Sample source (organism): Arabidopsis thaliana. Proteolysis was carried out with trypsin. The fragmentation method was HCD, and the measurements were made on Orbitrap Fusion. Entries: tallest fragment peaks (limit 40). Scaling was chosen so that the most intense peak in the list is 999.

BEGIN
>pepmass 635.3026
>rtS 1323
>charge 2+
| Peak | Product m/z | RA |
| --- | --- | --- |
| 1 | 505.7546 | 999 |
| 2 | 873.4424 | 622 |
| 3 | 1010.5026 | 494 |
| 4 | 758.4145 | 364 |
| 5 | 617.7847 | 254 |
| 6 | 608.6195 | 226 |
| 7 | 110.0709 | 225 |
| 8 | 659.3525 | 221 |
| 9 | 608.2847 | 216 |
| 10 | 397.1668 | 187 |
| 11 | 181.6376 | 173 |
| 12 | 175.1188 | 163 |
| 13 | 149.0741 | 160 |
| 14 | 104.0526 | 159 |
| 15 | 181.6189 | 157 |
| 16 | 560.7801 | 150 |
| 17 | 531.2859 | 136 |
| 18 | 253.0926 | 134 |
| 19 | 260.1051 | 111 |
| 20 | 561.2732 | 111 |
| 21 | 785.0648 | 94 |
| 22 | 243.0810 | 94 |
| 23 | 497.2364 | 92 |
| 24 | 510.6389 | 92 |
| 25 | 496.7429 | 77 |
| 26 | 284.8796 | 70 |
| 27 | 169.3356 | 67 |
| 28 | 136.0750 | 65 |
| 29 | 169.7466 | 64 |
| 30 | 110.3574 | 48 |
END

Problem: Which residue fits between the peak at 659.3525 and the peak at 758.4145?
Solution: Observed difference: 99.0620. Matching residue: valine (V). Residue mass: 99.0684.

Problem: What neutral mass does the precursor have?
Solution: 1268.591 Da, found by subtracting 1.00728 from the m/z and multiplying the difference by 2.

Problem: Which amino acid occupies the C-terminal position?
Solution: Arginine (R)

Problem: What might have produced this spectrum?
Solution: MQHDVQELNR
Chance of being right: 99%

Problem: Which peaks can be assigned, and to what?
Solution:
mz,ion
104.05,M immonium
110.07,H immonium
175.12,y(1)
243.08,b(2)-NH3
253.09,HD internal
260.11,b(2)
397.17,b(3)
497.24,y(8)-NH3^2
505.75,y(8)^2
531.29,y(4)
560.78,y(9)-H2O^2
561.27,y(9)-NH3^2
659.35,y(5)
758.41,y(6)
873.44,y(7)
1010.50,y(8)

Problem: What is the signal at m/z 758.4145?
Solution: m/z 758.4145, ion y(6), the last 6 residues (VQELNR), charge 1+.

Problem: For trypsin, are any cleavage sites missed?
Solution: None.

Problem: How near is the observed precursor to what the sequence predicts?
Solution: The mass error is -2.0 ppm, as the calculated m/z is 635.3039.